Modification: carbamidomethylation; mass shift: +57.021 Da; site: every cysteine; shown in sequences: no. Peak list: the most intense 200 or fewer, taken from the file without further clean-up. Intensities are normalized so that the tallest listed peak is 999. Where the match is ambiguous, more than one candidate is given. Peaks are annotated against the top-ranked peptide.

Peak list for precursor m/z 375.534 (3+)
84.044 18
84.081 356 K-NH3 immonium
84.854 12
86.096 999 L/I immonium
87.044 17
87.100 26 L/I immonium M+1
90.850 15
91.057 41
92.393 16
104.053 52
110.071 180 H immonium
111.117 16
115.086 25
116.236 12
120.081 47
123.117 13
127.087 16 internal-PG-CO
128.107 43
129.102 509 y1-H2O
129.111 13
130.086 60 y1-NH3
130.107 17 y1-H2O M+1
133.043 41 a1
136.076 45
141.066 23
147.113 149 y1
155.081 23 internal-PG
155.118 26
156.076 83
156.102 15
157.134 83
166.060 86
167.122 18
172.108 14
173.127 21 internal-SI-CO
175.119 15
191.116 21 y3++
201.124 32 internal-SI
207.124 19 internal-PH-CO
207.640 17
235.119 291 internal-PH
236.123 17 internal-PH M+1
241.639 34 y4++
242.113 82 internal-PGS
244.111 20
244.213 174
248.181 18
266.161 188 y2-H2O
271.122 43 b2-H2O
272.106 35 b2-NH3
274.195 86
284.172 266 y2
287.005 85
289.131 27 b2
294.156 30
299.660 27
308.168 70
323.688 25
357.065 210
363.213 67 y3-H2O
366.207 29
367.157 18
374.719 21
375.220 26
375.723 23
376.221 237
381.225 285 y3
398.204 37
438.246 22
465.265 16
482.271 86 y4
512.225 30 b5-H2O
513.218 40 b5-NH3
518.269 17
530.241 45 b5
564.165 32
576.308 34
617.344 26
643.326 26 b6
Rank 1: CKPGSITPHK
Reliability: 99%
Modified residues: only the fixed ones
Chemical formula: C48H81N15O14S
Bond coverage: 6 of 9
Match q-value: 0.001
Neutral mass: 1123.580 Da
Specificity: one end was not made by the enzyme

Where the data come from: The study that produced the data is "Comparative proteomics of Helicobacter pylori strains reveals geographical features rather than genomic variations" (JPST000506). Experimental condition: organism: Helicobacter pylori. The digestion used trypsin.